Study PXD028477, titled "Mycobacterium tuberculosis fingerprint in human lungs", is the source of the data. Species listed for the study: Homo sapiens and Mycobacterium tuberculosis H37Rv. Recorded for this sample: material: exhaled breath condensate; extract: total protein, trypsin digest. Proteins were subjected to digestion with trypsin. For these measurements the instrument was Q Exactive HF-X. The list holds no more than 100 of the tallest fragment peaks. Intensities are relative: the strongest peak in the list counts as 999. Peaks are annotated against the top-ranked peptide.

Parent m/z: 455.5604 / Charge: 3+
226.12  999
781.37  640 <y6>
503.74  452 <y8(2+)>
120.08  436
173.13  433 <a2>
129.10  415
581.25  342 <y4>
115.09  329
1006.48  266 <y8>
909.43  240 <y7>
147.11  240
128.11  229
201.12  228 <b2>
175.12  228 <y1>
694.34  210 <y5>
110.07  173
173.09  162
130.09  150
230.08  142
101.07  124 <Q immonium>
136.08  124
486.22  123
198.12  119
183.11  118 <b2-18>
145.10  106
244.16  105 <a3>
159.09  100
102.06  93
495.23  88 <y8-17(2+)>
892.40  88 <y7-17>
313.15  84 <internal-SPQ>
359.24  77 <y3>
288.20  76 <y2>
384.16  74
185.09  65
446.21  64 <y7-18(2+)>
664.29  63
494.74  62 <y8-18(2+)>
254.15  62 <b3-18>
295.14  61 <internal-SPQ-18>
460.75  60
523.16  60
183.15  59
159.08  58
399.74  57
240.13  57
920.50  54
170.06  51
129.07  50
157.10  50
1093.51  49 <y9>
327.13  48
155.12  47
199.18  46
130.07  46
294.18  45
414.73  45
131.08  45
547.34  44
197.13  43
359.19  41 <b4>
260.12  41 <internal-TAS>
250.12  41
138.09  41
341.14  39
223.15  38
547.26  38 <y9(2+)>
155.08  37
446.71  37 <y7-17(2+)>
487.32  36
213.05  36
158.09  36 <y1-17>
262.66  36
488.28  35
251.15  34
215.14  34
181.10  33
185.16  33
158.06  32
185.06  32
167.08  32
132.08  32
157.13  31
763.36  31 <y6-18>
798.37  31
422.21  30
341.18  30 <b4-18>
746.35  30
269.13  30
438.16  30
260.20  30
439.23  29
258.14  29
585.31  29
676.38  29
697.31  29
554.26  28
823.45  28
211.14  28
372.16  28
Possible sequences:
1) VTASPQSLC[Cysteinyl]ALR (fairly high)
Mods: cysteinylation on C9
Formula: C55H97N17O19S2
Error: +0.4 ppm
Share of listed intensity explained: 41%
Source protein: Alpha-2-macroglobulin (A2M, Q7SIH1)
Residues: 587-598
Species: Bos taurus
Stretches of unproven order: V1-T2